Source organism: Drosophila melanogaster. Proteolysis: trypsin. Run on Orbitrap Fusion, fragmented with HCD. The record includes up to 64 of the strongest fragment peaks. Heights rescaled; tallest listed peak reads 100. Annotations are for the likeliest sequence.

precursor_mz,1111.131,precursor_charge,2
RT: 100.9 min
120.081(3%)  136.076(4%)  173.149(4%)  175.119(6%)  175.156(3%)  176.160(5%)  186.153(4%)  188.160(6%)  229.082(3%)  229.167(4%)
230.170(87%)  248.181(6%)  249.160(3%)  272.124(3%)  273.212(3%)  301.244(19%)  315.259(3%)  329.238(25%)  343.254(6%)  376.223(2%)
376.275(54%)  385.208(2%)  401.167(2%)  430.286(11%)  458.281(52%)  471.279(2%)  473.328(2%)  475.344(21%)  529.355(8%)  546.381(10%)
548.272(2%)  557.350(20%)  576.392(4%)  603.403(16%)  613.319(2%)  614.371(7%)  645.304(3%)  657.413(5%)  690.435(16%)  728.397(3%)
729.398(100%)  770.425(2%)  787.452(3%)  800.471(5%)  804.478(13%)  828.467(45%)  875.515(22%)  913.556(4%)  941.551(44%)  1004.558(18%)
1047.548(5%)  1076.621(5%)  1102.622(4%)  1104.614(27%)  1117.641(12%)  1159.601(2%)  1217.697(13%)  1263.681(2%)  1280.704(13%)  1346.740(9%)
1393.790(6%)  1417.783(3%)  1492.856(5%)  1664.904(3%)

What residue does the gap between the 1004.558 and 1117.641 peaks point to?
Spacing 113.083 -> leucine or isoleucine (L/I), residue mass 113.084.

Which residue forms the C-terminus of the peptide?
Lysine, written K.

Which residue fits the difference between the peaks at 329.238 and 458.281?
gap=129.043; residue=glutamate (E); residue mass=129.043

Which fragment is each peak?
- y1 +K(tmt), 376.275
- y2 +V, 475.344
- y3 +A, 546.381
- y4 +G, 603.403
- y5 +S, 690.435
- y6 +N, 804.478
- y7 +A, 875.515
- y8 +E, 1004.558
- y9 +I, 1117.641
- y10 +Y, 1280.704
- y11 +I, 1393.790
- y12 +V, 1492.856
- y14 +GD, 1664.904
- b1 +(tmt)-V, 329.238
- b2 +E, 458.281
- b3 +V, 557.350
- b4 +G, 614.371
- b5 +D, 729.398
- b6 +V, 828.467
- b7 +I, 941.551
- b8 +Y, 1104.614
- b9 +I, 1217.697
- b10 +E, 1346.740
- b11 +A, 1417.783
- y6-NH3, 787.452
- y10-NH3, 1263.681
- a1, 301.244
- a2, 430.286
- a3, 529.355
- a6, 800.471
- a7, 913.556
- a8, 1076.621
- precursor-NH3²⁺, 1102.622
- internal VGD, 272.124
- internal VIY, 376.223
- internal GDVI, 385.208
- internal EVGD, 401.167
- Y immonium, 136.076
- whole tag, 230.170

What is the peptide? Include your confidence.
(tmt)-VEVGDVIYIEANSGAVK(tmt)
Conf.: confident
Other candidates: none

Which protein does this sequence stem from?
RuvB-like helicase 1 (pont, Q9VH07), residues 185 to 201.

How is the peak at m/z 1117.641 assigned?
The ion y9 gives the peak at m/z 1117.641; it corresponds to the last 9 residues (IEANSGAVK), charge 1+.

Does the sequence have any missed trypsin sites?
Missed sites: 0.

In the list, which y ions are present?
y1, y2, y3, y4, y5, y6, y7, y8, y9, y10, y11, y12 and y14.